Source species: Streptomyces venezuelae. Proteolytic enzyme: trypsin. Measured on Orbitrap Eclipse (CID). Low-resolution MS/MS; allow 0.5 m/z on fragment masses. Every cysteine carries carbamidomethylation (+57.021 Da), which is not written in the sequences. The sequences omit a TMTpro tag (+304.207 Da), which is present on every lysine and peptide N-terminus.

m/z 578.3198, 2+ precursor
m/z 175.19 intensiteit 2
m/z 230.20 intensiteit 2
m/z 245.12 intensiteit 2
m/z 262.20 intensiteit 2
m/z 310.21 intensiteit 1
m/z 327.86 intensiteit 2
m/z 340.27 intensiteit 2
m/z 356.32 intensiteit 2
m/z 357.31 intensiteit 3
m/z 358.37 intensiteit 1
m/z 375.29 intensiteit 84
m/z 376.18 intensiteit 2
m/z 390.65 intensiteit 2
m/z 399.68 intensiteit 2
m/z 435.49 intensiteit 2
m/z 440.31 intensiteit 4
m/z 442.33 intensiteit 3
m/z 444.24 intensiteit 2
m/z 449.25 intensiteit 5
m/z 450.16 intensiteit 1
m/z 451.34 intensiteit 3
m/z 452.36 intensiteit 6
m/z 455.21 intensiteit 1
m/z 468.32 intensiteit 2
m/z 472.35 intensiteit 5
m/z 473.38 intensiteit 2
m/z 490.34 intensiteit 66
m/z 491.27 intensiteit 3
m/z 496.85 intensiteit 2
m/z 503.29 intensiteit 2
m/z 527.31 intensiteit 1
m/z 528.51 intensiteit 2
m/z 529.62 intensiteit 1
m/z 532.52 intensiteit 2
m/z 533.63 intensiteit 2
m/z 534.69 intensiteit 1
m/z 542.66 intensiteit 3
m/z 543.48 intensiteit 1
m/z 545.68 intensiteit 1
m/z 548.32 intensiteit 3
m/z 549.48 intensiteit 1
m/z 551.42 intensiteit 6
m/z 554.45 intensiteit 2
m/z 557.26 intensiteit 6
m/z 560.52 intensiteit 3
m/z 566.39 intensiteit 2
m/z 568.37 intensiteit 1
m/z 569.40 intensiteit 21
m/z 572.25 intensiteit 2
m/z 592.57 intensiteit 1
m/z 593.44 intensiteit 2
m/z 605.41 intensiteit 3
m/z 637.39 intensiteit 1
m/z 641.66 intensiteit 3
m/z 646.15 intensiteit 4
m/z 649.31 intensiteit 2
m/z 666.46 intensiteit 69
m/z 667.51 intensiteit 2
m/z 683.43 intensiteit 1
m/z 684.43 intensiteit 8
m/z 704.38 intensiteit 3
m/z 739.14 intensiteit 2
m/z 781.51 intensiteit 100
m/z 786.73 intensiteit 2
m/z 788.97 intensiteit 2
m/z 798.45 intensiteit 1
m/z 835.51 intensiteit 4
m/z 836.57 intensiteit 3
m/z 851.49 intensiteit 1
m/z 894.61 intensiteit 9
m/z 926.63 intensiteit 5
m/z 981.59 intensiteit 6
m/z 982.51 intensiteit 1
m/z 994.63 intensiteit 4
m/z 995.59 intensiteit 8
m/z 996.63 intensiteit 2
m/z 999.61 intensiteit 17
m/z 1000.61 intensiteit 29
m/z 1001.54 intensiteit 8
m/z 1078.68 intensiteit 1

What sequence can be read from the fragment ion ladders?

Since the precursor at m/z 578.3198 has charge 2+, its neutral mass is 1154.625 Da.

y ions: C-terminus first, starting mass water plus a proton (19.018):
y1 175.19: +156.17 = R
y2 262.20: +87.01 = S
y3 375.29: +113.09 = L/I
y4 490.34: +115.05 = D
y5 605.41: +115.07 = D
y6 704.38: +98.97 = V
Gap between the last y ion and the whole peptide (MH+): 451.25 = F with the terminal +304.21

b ladder (N-terminus first), start = proton (1.007):
b1 452.36: +451.35 = F with the terminal +304.21
b2 551.42: +99.06 = V
b3 666.46: +115.04 = D
b4 781.51: +115.05 = D
b5 894.61: +113.10 = L/I
b6 981.59: +86.98 = S
MH+ - H2O - last b ion: 156.03 = R

Answer: the peptide is FVDDLSR, with calculated mass 1154.626 Da. Caveat: nothing in these steps tells L from I.

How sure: secure, 99%
Marked peaks:
175.19 y1
262.20 y2
357.31 y3-H2O
375.29 y3
376.18 y3 isotope
452.36 b1
472.35 y4-H2O
490.34 y4
491.27 y4 isotope
551.42 b2
569.40 prec-H2O(2+)
605.41 y5
666.46 b3
667.51 b3 isotope
704.38 y6
781.51 b4
894.61 b5
981.59 b6
982.51 b6 isotope